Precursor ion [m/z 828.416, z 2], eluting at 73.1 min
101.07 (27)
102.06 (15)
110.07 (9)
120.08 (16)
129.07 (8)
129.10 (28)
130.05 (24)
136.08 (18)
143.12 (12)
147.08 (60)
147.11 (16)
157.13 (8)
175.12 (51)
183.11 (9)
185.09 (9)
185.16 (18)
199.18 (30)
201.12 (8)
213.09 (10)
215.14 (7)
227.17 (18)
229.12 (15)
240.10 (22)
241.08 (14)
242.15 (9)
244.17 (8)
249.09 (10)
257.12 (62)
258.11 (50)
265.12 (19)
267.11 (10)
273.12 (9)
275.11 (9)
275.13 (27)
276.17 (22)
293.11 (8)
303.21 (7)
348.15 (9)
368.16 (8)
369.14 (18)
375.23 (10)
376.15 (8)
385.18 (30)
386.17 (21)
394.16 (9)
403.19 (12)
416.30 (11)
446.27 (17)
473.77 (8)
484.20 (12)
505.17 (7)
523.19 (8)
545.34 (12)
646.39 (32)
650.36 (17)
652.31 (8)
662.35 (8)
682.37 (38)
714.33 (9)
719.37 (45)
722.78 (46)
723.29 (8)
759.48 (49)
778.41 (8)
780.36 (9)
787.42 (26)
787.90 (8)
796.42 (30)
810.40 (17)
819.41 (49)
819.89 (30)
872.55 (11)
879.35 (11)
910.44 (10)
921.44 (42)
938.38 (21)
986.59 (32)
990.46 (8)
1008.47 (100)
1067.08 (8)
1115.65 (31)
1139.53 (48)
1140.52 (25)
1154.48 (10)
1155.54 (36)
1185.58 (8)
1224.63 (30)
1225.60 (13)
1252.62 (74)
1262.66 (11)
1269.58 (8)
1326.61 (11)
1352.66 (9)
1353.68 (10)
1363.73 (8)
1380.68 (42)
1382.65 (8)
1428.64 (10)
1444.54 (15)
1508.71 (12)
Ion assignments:
- y1 +R, 175.12
- y2 +K, 303.21
- y3 +L, 416.30
- y4 +E, 545.34
- y5 +T, 646.39
- y6 +L, 759.48
- y7 +I, 872.55
- y8 +N, 986.59
- y9 +E, 1115.65
- y10 +M[Oxidation], 1262.66
- y11 +T, 1363.73
- y11(2+), 682.37
- b2 +EY, 293.11
- b3 +T, 394.16
- y11-CH4SO(2+), 650.36
- b2-H2O, 275.11
- b3-H2O, 376.15
- b4-H2O, 523.19
- b7-H2O, 879.35
- a1, 102.06
- a2, 265.12
- p-CH4SO(2+), 796.42
- p-H2O(2+), 819.41
- p-NH3(2+), 819.89
- imm(Y), 136.08
Ranked matches:
1. EYTM[Oxidation]ENILTELKR - 99%
Modified residues: oxidation on M4; Formula: C71H118N18O25S; Explained intensity: 26%; From protein: UBC core domain-containing protein (AXG93_815s1350, A0A176W208); Position in protein: 113-125; Taxon: Marchantia polymorpha; Precursor neutral mass: 1654.817 Da; Stretches of unproven order: E1-Y2

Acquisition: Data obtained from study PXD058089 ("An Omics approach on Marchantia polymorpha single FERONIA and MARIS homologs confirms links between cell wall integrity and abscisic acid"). The sample under study is from Marchantia polymorpha. Recorded for this sample: run type: fraction series; material: thallus with rhizoids; pooled conditions: Tak-1, Tak-2, Mpfer-1, Mpmri-1; extract: strong cation exchange fractionation; fraction: SCX fraction 7. Protease for the digest: trypsin. Precursors were fragmented using HCD; instrument: Q Exactive Plus.